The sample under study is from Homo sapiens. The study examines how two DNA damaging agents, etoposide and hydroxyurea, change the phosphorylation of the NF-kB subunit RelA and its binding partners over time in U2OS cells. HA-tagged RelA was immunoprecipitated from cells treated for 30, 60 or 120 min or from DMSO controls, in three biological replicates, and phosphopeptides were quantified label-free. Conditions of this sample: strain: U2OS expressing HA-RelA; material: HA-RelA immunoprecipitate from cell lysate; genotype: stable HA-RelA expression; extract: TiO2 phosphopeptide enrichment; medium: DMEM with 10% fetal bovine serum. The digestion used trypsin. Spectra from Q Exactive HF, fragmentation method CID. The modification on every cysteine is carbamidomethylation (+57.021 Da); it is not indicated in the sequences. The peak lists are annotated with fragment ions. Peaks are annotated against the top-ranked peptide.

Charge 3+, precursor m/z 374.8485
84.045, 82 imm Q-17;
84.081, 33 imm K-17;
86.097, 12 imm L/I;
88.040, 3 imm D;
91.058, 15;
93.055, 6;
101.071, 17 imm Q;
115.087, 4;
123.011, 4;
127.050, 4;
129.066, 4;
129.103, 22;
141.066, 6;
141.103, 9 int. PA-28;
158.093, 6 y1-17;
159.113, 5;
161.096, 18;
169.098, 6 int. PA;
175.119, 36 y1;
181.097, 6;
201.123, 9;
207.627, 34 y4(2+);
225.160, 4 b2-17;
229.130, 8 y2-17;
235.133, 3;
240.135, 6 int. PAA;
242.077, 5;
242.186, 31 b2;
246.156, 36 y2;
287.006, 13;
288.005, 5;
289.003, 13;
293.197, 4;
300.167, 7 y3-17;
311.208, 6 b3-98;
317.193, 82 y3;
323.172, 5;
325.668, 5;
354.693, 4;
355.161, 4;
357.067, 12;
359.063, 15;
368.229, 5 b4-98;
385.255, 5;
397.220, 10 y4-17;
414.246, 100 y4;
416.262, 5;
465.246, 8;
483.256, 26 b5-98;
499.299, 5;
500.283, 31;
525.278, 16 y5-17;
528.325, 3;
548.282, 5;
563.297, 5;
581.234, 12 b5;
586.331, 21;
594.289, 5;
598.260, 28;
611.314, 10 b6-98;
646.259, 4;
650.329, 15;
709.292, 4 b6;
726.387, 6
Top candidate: KLS[+79.9663]GDQPAAR
Estimated confidence: almost certain, 99%
Monoisotopic mass: 1121.5230 Da
Error: +0.6 ppm
Share of listed intensity explained: 64%
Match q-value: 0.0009
Protein: Treacle protein (TCOF1, Q13428)
Position in protein: 1348-1357
Organism: Homo sapiens
Observed mass: 1121.524 Da